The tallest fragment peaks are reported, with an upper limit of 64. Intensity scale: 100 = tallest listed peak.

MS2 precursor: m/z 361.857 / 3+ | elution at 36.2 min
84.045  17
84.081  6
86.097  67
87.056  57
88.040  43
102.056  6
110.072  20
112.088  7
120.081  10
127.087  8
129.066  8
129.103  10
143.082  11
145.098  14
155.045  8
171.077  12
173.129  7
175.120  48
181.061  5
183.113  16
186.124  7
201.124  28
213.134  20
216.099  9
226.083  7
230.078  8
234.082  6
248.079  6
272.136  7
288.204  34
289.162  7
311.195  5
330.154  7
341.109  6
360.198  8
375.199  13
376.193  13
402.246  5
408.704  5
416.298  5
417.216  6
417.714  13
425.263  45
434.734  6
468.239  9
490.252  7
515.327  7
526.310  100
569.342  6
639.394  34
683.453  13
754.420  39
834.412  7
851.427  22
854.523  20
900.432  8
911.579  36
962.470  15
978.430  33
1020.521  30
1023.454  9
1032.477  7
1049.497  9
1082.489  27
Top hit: NTNDLTHLR
Probability correct: 99%
Formula: C44H74N16O16
Theoretical neutral mass: 1082.5469 Da
Matched intensity: 50%
Backbone bonds with an ion: 7 of 8
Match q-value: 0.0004
Taxon: Homo sapiens
Observed mass: 1082.549 Da
Fragment ions:
ion	m/z
imm(L/I)	86.097
a1	87.056
imm(D)	88.040
imm(H)	110.072
imm(R-NH3)	112.088
y1	175.120
y3^2+	213.134
b2	216.099
internal ND	230.078
y2	288.204
y5-H2O^2+	311.195
y3	425.263
y7^2+	434.734
y4	526.310
y5	639.394
y6	754.420

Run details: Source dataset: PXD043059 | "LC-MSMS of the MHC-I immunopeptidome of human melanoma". The material is from Homo sapiens. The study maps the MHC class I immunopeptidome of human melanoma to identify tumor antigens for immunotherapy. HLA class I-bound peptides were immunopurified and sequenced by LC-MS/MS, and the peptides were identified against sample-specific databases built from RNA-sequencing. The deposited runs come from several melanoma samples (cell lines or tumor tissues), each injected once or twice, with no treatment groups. Conditions of this sample: extract: MHC class I immunoprecipitated peptides. No enzymatic digestion preceded the measurement of these peptides. The instrument was orbitrap.